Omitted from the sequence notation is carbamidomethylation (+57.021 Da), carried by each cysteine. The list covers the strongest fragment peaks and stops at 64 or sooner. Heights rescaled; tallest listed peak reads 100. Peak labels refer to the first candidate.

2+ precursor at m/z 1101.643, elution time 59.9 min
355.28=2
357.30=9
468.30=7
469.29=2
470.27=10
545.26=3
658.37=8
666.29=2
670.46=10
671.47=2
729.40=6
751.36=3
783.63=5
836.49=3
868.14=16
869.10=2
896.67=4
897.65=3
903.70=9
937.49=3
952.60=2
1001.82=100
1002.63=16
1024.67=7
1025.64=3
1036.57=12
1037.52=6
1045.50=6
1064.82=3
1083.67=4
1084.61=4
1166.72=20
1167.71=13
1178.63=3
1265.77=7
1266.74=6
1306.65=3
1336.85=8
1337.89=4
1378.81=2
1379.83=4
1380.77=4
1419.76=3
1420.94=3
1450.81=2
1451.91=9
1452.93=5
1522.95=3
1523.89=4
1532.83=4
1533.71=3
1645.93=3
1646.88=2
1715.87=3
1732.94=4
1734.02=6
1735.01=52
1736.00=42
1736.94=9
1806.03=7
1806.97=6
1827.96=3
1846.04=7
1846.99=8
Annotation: 1001.82 y20(2+), 1735.01 y17, 1736.00 y17+i, 1166.72 y11, 868.14 y17(2+), 1167.71 y11+i, 1036.57 b11, 470.27 y4, 670.46 y6, 357.30 y3, 1451.91 y14, 903.70 y18(2+), 1846.99 b19+i, 1336.85 y13, 468.30 b5, 1265.77 y12, 1024.67 y9, 1846.04 b19, 1806.03 y18, 1037.52 b11+i, 1806.97 y18+i, 1266.74 y12+i, 1452.93 y14+i, 783.63 y7, 1337.89 y13+i, 896.67 y8, 1532.83 b16, 1732.94 b18, 1522.95 y15, 1419.76 b15, 1025.64 y9+i, 751.36 b8, 1827.96 b19-H2O, 1715.87 b18-NH3, 1420.94 b15+i, 1178.63 b13, 937.49 b10, 1533.71 b16+i, 1306.65 b14, 897.65 y8+i, 671.47 y6+i, 469.29 b5+i
Putative peptide: ISPVAPDADAVAAQILSLLPLK [99%]
Mods: none
Backbone bonds with an ion: 14 of 21
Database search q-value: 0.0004
Observed mass: 2201.271 Da
Order taken from the database: I1-S2, P3-V4, P6-D7, S17-L18, P20-K22

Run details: Experimental condition: run type: standard; material: synthetic tryptic peptide pool. Recorded with CID fragmentation (instrument: Orbitrap Fusion ETD). Fragments were measured at unit resolution, so match them within 0.5 m/z. No biological sample was used; the peptides were synthesised.